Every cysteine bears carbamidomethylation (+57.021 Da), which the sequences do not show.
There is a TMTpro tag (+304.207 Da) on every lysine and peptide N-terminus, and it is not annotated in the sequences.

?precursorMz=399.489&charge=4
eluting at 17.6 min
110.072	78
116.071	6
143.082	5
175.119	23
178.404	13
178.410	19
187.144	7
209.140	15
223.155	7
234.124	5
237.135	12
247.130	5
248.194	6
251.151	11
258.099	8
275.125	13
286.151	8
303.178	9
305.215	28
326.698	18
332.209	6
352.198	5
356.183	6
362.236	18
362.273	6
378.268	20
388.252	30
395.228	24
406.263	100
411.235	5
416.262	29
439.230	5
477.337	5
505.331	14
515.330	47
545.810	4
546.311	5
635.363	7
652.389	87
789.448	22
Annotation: b1 (406.263), y5 (652.389), H immonium (110.072), y4 (515.330), y3 (416.262), cleaved tag (305.215), y6²⁺ (395.228), y1 (175.119), y6 (789.448), a1 (378.268), y5²⁺ (326.698), int. HV-CO (209.140), b2 (505.331), int. HH (275.125), int. HV (237.135), int. LH (251.151), y2 (303.178), y2-NH3 (286.151), y5-NH3 (635.363), int. LH-CO (223.155), int. TLH (352.198), a2 (477.337), int. STLH (439.230), y9²⁺ 13C (546.311), int. HH-CO (247.130), y9²⁺ (545.810)
Peptide call: TVSTLHHVLQR, 0.99
Modified residues: only the fixed ones
Calculated monoisotopic mass: 1593.9276 Da
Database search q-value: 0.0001
Protein's organism: Homo sapiens
Precursor neutral mass: 1593.927 Da
Residues the ladder does not order: S3-L5

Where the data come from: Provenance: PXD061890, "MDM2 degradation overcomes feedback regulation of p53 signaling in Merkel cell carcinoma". Sample from Homo sapiens. Proteolysis was carried out with trypsin. These are HCD spectra acquired on Orbitrap Fusion Lumos.